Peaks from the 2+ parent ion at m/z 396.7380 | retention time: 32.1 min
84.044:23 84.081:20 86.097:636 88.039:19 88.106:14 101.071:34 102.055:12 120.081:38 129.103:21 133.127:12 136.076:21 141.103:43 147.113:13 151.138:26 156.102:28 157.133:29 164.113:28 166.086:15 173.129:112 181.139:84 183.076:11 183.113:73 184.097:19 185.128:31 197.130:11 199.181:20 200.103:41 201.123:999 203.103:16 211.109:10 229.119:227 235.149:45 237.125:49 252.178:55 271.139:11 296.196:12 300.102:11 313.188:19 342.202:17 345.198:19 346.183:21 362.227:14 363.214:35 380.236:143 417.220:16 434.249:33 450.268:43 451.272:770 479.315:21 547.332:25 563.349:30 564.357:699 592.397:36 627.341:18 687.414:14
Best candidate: DLIAQAR(+6) - 0.80; else DLLAQAR(+6) - 0.20
Precursor neutral mass: 791.461 Da
Peak labels for the first candidate: 84.044 Q-NH3 immonium, 86.097 L/I immonium, 88.039 a1, 101.071 Q immonium, 157.133 internal-IA-CO, 164.113 y1-NH3, 181.139 y1, 185.128 internal-IA, 200.103 internal-AQ, 201.123 a2, 211.109 b2-H2O, 229.119 b2, 235.149 y2-NH3, 252.178 y2, 271.139 internal-AQA, 313.188 internal-IAQ, 342.202 b3, 362.227 y3-H2O, 380.236 y3, 434.249 y4-NH3, 451.272 y4, 547.332 y5-NH3, 564.357 y5

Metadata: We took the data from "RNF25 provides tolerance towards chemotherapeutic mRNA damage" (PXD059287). Organism(s): Homo sapiens. Experimental condition: strain: HAP1; material: cells; dose: 5 µM; time: 4 hours; extract: diGly (ubiquitin remnant) peptide enrichment. For digestion, trypsin was used. MS/MS on Q Exactive Plus, fragmentation by HCD.